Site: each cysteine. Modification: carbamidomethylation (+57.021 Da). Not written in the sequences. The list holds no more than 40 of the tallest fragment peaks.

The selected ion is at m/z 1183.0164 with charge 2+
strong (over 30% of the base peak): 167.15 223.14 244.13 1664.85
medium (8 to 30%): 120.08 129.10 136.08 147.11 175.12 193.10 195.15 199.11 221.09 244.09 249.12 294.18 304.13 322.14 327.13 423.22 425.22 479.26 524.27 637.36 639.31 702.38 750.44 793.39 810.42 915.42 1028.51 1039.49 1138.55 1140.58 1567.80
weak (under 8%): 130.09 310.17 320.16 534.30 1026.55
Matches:
* GYTFAAENEEDVNDW(diox)INAFK	40%
* other	60%
Peak assignments: 147.11 (y1) | 294.18 (y2) | 479.26 (y4) | 810.42 (y6) | 1039.49 (y8) | 1138.55 (y9) | 221.09 (b2) | 322.14 (b3) | 129.10 (y1-H2O) | 130.09 (y1-NH3) | 793.39 (y6-NH3) | 304.13 (b3-H2O) | 193.10 (a2) | 320.16 (internal TFA) | 120.08 (immonium F) | 136.08 (immonium Y)

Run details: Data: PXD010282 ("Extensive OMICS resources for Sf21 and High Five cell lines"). The study covers Spodoptera frugiperda and Trichoplusia ni. Sample conditions: strain: Sf21; material: cells; extract: tryptic peptides, high pH reversed-phase prefractionated; method: MaxQuant Andromeda peak list, HCD FTMS. Enzyme: trypsin. These are deconvoluted peaks, so an ion of higher charge, the precursor included, can appear at its 1+ m/z.